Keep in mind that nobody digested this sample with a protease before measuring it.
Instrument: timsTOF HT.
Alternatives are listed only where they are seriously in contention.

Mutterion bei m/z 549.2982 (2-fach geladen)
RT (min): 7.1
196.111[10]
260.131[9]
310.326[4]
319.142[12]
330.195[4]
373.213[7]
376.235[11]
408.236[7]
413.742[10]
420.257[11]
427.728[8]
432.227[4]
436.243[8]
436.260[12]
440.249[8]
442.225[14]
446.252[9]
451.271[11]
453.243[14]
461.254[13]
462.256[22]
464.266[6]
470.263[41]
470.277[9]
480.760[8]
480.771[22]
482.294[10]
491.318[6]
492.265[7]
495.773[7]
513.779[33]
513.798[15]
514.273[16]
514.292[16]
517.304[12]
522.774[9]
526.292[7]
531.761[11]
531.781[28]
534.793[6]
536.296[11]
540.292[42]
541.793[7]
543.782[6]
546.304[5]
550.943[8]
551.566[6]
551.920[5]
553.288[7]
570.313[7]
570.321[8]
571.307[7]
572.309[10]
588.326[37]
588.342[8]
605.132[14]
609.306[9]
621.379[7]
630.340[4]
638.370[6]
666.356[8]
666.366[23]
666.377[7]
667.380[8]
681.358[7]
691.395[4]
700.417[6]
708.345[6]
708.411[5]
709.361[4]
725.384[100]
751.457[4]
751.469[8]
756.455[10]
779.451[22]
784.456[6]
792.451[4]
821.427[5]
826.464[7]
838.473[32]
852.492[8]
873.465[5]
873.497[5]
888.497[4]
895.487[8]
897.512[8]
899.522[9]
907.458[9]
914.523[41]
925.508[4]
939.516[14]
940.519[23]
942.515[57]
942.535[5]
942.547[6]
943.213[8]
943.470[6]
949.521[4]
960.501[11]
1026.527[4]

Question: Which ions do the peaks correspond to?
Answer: 319.142: y2, 432.227: y3, 588.326: y4, 725.384: y5, 838.473: y6, 939.516: y7, 470.263: y7^2+, 513.779: y8^2+, 373.213: b4, 666.366: b6, 779.451: b7, 942.515: b8, 570.313: y4-18, 571.307: y4-17, 708.345: y5-17, 821.427: y6-17, 461.254: y7-18^2+, 492.265: b5-18, 638.370: a6, 751.457: a7, 914.523: a8, 540.292: precursor-18^2+

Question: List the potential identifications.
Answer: ASTLHRLYH (prob. 99%)

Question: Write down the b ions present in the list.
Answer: b4, b6, b7 and b8.

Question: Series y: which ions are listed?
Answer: y2, y3, y4, y5, y6, y7 and y8.

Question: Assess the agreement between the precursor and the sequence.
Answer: The m/z calculates to 549.2962, so the error is +3.7 ppm.